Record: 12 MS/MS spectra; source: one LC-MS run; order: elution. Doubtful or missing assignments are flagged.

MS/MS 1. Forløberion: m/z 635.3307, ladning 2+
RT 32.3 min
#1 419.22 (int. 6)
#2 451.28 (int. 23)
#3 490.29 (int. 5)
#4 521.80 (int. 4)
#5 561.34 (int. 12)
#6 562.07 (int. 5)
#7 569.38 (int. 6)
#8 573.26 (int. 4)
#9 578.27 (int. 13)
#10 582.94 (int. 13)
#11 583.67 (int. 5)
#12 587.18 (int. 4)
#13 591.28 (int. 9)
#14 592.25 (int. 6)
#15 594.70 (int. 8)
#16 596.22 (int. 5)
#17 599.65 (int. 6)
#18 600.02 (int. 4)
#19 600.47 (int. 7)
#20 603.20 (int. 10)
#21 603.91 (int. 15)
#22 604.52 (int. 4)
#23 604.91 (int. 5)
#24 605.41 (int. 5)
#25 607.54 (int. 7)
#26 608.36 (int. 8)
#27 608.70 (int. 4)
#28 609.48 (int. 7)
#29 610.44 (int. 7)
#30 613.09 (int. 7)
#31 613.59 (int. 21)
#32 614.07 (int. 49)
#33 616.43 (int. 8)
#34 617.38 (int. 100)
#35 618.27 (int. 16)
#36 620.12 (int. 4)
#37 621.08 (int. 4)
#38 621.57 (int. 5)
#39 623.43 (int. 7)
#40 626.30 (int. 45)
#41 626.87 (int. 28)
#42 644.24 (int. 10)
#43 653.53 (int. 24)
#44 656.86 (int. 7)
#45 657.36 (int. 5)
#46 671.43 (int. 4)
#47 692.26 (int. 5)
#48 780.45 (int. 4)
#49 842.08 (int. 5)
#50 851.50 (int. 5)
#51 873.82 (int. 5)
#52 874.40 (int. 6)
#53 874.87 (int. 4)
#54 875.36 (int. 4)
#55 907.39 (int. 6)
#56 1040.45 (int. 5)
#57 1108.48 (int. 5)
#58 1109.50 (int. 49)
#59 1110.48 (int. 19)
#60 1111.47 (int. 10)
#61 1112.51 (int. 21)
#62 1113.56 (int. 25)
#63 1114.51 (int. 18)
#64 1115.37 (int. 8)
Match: [TMTpro]-NAAMSQSTR (0.55)
Peak identities:
419.22	b1
490.29	b2
561.34	b3
578.27	y5
626.30	p-H2O++
780.45	y7
851.50	y8
907.39	b6

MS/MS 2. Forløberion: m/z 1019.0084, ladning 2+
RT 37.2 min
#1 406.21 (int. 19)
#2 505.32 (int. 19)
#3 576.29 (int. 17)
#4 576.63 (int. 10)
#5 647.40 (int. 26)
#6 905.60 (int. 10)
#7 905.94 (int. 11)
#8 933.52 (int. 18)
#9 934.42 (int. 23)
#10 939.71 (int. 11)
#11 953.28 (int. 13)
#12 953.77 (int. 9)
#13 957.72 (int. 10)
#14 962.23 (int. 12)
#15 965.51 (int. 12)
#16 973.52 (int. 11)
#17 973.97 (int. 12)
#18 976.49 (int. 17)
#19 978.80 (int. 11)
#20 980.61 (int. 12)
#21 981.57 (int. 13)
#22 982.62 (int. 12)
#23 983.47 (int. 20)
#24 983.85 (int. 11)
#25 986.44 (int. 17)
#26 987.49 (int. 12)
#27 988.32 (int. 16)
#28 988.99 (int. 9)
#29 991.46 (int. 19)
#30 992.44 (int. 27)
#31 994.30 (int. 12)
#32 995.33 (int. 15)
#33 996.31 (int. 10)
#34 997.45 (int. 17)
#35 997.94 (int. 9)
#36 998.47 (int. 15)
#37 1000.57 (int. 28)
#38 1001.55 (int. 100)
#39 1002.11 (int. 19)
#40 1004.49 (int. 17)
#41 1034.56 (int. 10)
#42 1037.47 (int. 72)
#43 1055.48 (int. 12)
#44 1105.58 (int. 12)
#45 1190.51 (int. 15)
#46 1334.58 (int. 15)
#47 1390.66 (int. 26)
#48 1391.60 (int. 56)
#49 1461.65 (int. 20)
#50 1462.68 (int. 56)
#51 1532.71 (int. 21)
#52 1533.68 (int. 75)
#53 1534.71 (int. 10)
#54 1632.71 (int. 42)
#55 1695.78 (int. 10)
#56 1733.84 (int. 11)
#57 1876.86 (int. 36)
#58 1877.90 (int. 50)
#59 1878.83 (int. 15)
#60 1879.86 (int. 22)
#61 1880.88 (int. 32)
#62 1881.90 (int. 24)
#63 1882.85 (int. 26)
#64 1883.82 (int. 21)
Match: [TMTpro]-TVAAGGSGQAGGAC[Carbamidomethyl]GTSPAR (0.90)
Calculated mass: 2036.0030 Da | Backbone bonds with an ion: 7 of 19 | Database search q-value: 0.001 | Source protein: Alkaline serine exoprotease A (KY5_0516c, A0A291Q224)
Peak identities:
406.21	b1
505.32	b2
576.29	b3
647.40	b4
905.60	b8
933.52	y10
986.44	y11-H2O
987.49	y11-H2O iso1
1004.49	y11
1390.66	y16
1461.65	y17
1532.71	y18

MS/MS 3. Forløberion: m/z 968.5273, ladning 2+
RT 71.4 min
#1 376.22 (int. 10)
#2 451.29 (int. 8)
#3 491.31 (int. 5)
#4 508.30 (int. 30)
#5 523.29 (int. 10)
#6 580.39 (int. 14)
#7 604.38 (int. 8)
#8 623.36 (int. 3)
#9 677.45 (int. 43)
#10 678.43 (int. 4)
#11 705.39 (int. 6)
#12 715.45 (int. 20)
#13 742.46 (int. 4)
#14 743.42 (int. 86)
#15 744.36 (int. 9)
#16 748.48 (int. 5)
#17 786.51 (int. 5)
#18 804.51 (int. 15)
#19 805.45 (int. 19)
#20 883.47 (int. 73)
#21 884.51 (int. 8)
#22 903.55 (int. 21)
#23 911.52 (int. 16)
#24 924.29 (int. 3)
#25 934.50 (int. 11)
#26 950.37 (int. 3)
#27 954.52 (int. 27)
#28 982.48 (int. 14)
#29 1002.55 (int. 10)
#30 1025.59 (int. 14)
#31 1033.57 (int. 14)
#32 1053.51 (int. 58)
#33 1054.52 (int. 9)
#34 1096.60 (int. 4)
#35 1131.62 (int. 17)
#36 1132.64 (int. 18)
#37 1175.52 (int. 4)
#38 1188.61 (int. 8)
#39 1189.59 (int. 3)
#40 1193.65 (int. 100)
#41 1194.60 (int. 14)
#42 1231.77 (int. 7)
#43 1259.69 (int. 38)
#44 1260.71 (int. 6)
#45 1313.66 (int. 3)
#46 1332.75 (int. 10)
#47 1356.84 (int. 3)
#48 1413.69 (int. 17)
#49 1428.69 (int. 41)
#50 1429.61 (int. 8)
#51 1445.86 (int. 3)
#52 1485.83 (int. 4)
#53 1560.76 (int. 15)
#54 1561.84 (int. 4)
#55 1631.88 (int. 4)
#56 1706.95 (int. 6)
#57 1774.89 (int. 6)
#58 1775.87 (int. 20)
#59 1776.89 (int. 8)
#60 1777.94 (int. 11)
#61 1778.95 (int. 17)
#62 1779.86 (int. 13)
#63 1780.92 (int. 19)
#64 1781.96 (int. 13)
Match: [TMTpro]-AFGYPAAAPYDGK[TMTpro] (0.99)
Calculated mass: 1935.0387 Da | Backbone bonds with an ion: 12 of 12 | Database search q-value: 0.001 | Source protein: Peptidase (KY5_7578c, A0A291QM55)
Peak identities:
376.22	b1
451.29	y1
491.31	y2-NH3
508.30	y2
523.29	b2
580.39	b3
623.36	y3
715.45	a4
743.42	b4
744.36	b4 iso1
786.51	y4
883.47	y5
884.51	y5 iso1
911.52	b6
954.52	y6
982.48	b7
1025.59	y7
1053.51	b8
1054.52	b8 iso1
1096.60	y8
1132.64	b9-H2O
1175.52	y9-H2O
1193.65	y9
1194.60	y9 iso1
1313.66	b10
1356.84	y10
1413.69	y11
1428.69	b11
1429.61	b11 iso1
1485.83	b12
1560.76	y12
1561.84	y12 iso1

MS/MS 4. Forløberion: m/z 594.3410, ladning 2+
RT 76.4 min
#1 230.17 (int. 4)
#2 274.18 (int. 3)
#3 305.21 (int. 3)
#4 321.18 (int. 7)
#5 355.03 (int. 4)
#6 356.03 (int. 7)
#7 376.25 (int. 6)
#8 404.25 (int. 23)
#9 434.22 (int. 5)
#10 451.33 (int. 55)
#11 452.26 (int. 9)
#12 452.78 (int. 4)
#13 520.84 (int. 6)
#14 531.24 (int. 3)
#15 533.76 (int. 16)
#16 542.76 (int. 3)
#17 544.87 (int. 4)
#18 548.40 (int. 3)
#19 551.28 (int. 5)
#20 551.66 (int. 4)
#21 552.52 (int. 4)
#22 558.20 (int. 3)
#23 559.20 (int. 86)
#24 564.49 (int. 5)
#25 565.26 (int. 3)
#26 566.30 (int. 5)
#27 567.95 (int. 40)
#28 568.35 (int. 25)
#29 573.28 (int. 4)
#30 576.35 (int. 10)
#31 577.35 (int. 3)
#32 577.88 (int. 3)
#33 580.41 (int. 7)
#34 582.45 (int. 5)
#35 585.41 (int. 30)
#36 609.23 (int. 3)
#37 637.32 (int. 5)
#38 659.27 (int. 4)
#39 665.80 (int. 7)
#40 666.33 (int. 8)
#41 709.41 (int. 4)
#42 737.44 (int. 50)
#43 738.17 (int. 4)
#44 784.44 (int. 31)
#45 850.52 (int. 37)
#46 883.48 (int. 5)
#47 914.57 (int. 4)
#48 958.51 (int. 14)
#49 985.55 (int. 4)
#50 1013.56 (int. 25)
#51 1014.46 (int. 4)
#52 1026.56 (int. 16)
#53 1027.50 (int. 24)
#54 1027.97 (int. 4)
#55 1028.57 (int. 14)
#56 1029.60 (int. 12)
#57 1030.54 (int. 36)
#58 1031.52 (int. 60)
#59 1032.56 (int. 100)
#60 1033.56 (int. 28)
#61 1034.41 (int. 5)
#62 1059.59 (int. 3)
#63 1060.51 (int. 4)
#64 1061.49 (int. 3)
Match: [TMTpro]-VFGELYR (0.99)
Calculated mass: 1186.6671 Da | Backbone bonds with an ion: 5 of 6 | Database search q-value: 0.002
Peak identities:
321.18	y2-NH3
376.25	a1
404.25	b1
434.22	y3-NH3
451.33	y3
452.26	y3 iso1
551.28	b2
585.41	p-H2O++
637.32	y5
709.41	a4
737.44	b4
784.44	y6
850.52	b5
985.55	a6
1013.56	b6
1014.46	b6 iso1

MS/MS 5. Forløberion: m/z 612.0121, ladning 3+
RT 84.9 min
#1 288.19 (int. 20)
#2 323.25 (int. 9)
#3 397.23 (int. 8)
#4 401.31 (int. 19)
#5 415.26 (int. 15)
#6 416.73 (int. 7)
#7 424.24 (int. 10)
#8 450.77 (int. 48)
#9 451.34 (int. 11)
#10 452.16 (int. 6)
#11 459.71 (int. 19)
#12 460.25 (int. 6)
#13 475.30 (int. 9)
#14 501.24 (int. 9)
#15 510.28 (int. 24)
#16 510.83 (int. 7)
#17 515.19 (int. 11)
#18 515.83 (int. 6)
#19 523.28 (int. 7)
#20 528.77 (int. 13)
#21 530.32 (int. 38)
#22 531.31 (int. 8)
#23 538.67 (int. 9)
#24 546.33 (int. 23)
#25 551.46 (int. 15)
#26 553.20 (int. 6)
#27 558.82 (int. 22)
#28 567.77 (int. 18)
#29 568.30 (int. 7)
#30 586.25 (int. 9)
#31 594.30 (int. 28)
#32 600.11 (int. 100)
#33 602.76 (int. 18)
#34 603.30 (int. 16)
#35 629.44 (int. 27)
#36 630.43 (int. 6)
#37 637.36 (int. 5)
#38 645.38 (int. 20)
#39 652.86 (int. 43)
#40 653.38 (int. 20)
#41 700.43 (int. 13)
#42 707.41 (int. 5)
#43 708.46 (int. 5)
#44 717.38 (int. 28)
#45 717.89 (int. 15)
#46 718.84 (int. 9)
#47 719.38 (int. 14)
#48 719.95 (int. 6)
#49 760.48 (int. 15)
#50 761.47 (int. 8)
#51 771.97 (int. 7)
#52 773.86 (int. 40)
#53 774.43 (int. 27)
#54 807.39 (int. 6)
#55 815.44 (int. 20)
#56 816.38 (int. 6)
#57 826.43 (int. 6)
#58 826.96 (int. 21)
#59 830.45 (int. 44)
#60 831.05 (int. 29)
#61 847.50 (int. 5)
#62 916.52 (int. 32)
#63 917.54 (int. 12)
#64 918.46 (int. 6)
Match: [TMTpro]-AVAVDSATDAVELLR (0.99)
Calculated mass: 1833.0168 Da | Backbone bonds with an ion: 13 of 14 | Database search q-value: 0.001 | Source protein: Aldehyde dehydrogenase, PaaZ (KY5_4116c, A0A291QCD0)
Peak identities:
288.19	y2
401.31	y3
450.77	b7-H2O++
459.71	b7++
475.30	b2
501.24	b8-H2O++
510.28	b8++
530.32	y4
531.31	y4 iso1
546.33	b3
558.82	b9-H2O++
567.77	b9++
594.30	b10-H2O++
603.30	b10++
629.44	y5
630.43	y5 iso1
645.38	b4
652.86	b11++
700.43	y6
717.38	b12++
760.48	b5
761.47	b5 iso1
773.86	b13++
815.44	y7
816.38	y7 iso1
830.45	b14++
847.50	b6
916.52	y8
917.54	y8 iso1

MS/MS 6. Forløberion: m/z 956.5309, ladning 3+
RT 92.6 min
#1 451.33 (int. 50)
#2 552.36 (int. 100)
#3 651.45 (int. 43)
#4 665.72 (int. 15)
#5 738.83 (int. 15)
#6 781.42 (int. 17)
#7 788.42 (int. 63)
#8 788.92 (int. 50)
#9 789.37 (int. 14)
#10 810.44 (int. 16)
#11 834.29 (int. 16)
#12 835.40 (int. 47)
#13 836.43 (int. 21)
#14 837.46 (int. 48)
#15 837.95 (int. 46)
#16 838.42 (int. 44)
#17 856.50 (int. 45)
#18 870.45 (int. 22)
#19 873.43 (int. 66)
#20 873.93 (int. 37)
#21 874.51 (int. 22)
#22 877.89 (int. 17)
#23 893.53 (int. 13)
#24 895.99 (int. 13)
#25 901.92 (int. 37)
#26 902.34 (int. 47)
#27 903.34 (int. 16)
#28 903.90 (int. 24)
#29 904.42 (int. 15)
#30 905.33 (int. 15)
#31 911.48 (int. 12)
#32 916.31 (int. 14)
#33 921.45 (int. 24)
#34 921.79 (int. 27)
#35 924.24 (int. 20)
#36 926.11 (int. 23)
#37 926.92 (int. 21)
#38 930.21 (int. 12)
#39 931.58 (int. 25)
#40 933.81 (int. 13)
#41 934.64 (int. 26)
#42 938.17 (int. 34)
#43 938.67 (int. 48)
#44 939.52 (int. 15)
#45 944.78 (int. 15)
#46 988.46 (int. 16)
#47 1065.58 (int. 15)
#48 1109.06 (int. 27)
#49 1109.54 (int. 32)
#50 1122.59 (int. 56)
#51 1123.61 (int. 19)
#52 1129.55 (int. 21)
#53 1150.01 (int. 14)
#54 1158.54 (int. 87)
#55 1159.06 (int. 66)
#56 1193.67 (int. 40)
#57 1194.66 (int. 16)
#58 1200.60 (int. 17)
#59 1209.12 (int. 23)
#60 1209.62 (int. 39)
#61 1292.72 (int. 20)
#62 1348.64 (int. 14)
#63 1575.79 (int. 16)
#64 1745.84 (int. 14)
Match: [TMTpro]-VLNN[Deamidated]QGSGTTAQVVAGIDWVTK[TMTpro] (0.45) / [TMTpro]-VLN[Deamidated]NQGSGTTAQVVAGIDWVTK[TMTpro] (0.40) / [TMTpro]-VLNNQ[Deamidated]GSGTTAQVVAGIDWVTK[TMTpro] (0.10)
Source protein: Alkaline serine exoprotease A (KY5_5185, A0A291QFG7)
Peak identities for the first candidate:
451.33	y1
552.36	y2
651.45	y3
738.83	b12++
788.42	b13++
837.46	y4
837.95	b14++
856.50	b5-H2O
873.43	b15++
902.34	b16++
931.58	b6
1065.58	y6
1109.54	b19++
1122.59	y7
1123.61	y7 iso1
1158.54	b20++
1193.67	y8
1194.66	y8 iso1
1209.62	b21++
1292.72	y9
1348.64	b11
1575.79	b13
1745.84	b15

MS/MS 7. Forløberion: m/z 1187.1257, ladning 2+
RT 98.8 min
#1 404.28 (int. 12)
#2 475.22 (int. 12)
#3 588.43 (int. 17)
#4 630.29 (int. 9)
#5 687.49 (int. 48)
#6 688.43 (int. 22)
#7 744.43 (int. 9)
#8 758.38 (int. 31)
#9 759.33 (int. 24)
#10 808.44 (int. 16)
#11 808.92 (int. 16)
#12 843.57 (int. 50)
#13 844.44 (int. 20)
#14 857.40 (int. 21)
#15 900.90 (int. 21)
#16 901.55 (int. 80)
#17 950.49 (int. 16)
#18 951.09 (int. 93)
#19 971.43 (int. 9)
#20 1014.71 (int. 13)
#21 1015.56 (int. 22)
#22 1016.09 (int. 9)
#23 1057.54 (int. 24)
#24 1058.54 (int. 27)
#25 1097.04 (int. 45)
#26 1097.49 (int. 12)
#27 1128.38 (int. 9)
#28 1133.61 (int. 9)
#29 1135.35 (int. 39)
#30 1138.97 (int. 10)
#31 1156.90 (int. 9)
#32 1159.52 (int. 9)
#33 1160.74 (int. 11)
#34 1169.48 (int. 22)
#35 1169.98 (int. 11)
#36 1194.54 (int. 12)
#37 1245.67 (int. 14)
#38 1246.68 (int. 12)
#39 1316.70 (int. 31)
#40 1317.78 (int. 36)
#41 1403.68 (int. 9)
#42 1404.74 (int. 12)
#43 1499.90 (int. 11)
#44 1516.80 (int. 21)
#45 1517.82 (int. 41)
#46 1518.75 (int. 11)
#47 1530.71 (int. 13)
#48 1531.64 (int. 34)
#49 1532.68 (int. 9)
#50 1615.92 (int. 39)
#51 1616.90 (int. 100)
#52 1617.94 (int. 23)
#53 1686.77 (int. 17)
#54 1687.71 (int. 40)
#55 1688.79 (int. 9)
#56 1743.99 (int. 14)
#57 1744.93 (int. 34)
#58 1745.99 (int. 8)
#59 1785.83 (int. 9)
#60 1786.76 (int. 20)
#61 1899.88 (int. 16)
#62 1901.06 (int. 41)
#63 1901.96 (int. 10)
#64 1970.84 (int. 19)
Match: [TMTpro]-VAIVGVGNC[Carbamidomethyl]AASLVQGVEYY (0.99)
Calculated mass: 2372.2371 Da | Backbone bonds with an ion: 13 of 19 | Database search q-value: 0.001
Peak identities:
404.28	b1
475.22	b2
588.43	b3
630.29	y5
687.49	b4
688.43	b4 iso1
744.43	b5
758.38	y6
843.57	b6
844.44	b6 iso1
857.40	y7
1014.71	b8
1057.54	y9
1245.67	b10
1246.68	b10 iso1
1316.70	b11
1403.68	b12
1499.90	b13-NH3
1516.80	b13
1530.71	y14
1615.92	b14
1686.77	y16
1743.99	b15
1785.83	y17

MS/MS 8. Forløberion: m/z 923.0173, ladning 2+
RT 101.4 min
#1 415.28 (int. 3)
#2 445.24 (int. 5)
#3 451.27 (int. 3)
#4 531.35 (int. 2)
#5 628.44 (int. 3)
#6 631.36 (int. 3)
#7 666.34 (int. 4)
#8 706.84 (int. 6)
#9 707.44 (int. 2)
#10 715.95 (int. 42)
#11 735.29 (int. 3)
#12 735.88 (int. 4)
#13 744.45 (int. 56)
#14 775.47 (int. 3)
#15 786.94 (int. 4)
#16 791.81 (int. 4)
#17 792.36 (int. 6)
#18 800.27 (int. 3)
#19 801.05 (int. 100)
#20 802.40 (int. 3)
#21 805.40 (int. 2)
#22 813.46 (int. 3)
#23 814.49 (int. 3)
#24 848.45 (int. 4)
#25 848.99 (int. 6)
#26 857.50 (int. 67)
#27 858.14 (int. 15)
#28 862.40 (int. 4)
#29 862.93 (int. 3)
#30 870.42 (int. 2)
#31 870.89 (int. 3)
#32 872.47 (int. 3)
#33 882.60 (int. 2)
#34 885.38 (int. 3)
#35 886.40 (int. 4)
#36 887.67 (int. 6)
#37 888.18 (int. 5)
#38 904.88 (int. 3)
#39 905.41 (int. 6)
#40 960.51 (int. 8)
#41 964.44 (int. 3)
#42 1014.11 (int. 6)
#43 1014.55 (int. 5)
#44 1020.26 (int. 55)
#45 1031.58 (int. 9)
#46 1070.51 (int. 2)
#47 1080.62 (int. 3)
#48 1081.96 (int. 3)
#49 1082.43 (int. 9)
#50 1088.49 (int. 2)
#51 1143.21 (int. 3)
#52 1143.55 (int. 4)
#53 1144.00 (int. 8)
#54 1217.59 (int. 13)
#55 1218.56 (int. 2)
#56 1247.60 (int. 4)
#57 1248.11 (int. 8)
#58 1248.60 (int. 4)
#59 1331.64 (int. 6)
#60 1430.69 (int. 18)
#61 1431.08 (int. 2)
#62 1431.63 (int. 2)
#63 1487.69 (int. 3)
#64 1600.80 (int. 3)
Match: [TMTpro]-LLDEGQAGENVGLLL (0.90)
Calculated mass: 1844.0216 Da | Backbone bonds with an ion: 10 of 14 | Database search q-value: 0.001 | Source protein: Elongation factor Tu (tuf, A0A291QDM5)
Peak identities:
415.28	y4
531.35	b2
775.47	b4
885.38	y9
960.51	b6
1014.55	b7-NH3
1031.58	b7
1088.49	b8
1217.59	b9
1218.56	b9 iso1
1331.64	b10
1430.69	b11
1487.69	b12
1600.80	b13

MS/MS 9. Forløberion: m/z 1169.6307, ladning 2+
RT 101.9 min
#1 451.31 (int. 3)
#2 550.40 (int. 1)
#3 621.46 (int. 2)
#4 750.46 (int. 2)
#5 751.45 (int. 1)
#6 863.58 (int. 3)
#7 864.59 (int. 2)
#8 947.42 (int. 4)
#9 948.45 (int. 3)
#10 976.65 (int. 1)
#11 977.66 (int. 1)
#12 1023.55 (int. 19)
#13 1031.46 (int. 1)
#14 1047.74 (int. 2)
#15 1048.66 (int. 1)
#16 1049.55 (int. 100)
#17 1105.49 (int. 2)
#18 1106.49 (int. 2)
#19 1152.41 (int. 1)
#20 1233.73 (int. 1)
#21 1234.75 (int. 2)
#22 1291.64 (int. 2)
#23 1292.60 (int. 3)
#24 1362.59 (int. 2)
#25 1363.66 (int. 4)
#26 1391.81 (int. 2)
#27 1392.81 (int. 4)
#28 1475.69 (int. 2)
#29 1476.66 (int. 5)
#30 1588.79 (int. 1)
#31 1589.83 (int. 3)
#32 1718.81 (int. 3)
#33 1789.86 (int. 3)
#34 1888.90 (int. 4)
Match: [TMTpro]-GGYSYDSAWAIIEAVK[TMTpro] (0.90)
Calculated mass: 2337.2502 Da | Backbone bonds with an ion: 9 of 15 | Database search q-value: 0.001 | Source protein: Branched-chain amino acid ABC transporter, amino acid-binding protein (KY5_1964, A0A291Q5U5)
Peak identities:
451.31	y1
550.40	y2
621.46	y3
750.46	y4
751.45	y4 iso1
863.58	y5
864.59	y5 iso1
947.42	b6
948.45	b6 iso1
976.65	y6
1047.74	y7
1105.49	b8
1291.64	b9
1362.59	b10
1475.69	b11
1588.79	b12

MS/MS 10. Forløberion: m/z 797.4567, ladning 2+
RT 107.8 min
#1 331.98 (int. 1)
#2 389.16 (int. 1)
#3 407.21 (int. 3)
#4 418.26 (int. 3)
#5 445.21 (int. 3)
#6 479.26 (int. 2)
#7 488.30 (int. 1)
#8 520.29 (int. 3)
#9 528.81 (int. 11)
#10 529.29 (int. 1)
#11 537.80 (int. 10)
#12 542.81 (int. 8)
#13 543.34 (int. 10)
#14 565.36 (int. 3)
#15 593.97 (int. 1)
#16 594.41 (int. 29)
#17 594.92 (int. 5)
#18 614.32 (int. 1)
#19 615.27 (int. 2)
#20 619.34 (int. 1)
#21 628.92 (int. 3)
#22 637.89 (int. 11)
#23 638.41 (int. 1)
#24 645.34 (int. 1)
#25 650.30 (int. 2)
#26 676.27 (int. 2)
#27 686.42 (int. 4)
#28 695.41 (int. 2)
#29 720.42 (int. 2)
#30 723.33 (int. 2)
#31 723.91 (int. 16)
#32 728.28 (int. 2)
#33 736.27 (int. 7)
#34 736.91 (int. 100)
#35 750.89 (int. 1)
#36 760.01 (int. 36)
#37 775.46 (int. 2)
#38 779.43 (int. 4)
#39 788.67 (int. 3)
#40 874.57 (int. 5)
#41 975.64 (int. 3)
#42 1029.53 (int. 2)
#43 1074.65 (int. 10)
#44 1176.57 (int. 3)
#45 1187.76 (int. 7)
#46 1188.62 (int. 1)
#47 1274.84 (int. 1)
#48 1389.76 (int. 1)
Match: [TMTpro]-IFPIVTVISDEG (0.90)
Calculated mass: 1592.8986 Da | Backbone bonds with an ion: 8 of 11 | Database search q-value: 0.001 | Source protein: Proteasome subunit beta (prcB, A0A291Q4S4)
Peak identities:
407.21	y4
418.26	b1
520.29	y5
565.36	b2
775.46	b4
788.67	p-H2O++
874.57	b5
975.64	b6
1074.65	b7
1176.57	y11
1187.76	b8
1188.62	b8 iso1
1274.84	b9

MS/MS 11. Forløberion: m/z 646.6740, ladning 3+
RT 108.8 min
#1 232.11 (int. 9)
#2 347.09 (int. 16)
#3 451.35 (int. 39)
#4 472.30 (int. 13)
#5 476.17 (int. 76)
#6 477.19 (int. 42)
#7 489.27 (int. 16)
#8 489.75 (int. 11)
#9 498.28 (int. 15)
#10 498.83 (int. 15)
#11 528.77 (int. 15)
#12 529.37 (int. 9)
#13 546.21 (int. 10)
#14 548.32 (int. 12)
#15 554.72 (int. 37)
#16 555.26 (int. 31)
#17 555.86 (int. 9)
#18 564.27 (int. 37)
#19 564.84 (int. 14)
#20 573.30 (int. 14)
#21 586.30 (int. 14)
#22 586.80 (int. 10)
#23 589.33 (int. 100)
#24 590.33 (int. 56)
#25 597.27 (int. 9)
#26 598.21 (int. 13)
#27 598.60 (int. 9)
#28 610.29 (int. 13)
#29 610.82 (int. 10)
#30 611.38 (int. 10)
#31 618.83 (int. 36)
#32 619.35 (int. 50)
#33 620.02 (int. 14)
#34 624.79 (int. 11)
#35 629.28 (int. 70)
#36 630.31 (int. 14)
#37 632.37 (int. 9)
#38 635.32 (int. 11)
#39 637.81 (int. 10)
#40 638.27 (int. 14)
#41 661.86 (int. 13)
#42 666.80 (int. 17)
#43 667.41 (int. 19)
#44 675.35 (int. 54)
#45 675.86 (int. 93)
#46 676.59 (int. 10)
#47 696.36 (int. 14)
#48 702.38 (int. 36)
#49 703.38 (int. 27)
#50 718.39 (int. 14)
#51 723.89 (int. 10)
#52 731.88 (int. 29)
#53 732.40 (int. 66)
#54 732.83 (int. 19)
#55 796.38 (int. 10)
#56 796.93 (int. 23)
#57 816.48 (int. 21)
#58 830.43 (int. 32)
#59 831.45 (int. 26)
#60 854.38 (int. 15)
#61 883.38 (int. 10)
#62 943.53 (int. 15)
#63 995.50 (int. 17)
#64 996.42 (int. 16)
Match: AHPDIFNSLLQILEDGR (0.99)
Calculated mass: 1937.0007 Da | Backbone bonds with an ion: 9 of 16
Peak identities:
232.11	y2
347.09	y3
472.30	y8++
476.17	y4
489.27	b9-H2O++
498.28	b9++
528.77	y9++
554.72	b10++
589.33	y5
618.83	b11++
629.28	y11++
675.86	b12++
702.38	y6
732.40	b13++
796.93	b14++
830.43	y7
943.53	y8
995.50	b9

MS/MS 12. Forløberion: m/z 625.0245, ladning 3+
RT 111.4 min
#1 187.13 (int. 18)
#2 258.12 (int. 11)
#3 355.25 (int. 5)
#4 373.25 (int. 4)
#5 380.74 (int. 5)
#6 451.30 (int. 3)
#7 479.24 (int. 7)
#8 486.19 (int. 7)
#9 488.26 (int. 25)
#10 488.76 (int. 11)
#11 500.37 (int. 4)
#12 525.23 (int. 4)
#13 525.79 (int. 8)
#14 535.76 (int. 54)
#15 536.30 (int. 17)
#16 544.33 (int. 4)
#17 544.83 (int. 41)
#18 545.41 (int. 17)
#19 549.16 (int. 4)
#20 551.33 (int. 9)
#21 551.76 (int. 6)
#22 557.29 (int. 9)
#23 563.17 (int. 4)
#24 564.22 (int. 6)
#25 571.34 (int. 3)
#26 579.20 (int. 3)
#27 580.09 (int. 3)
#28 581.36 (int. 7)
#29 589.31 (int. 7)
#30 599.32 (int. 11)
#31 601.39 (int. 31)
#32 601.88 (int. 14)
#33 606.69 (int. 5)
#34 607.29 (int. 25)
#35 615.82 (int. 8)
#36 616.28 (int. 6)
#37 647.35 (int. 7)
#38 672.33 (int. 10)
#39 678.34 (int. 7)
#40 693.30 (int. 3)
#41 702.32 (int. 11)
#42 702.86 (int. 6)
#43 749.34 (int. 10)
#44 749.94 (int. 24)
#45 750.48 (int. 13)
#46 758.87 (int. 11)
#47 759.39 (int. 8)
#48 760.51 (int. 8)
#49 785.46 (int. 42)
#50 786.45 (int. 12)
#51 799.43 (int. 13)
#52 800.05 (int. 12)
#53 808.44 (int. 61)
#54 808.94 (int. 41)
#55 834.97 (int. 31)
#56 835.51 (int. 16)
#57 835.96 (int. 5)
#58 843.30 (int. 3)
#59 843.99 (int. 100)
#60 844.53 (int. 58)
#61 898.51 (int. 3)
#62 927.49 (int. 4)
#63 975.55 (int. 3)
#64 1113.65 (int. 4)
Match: [TMTpro]-VNEINTLLDSLVAPA (0.90)
Calculated mass: 1872.0529 Da | Backbone bonds with an ion: 10 of 14 | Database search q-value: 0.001 | Source protein: Circadian input-output histidine kinase CikA (KY5_2675, A0A291Q895)
Peak identities:
187.13	y2
258.12	y3
488.26	b6++
500.37	b2-H2O
535.76	b7-H2O++
544.83	b7++
557.29	y6
601.39	b8++
647.35	b3
672.33	y7
702.32	b10++
749.94	b11-H2O++
758.87	b11++
785.46	y8
786.45	y8 iso1
799.43	b12-H2O++
808.44	b12++
834.97	b13-H2O++
843.99	b13++
898.51	y9
975.55	b6
1113.65	y11

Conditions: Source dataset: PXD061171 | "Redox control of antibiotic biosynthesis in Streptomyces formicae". Species: Streptomyces formicae. The sample: material: whole-cell biomass; medium: SFM agar; time: 5 days growth. Enzymatic digestion was performed using trypsin. The measurements used Orbitrap Eclipse as the mass spectrometer and CID for fragmentation. MS2 resolution: low (0.5 m/z tolerance).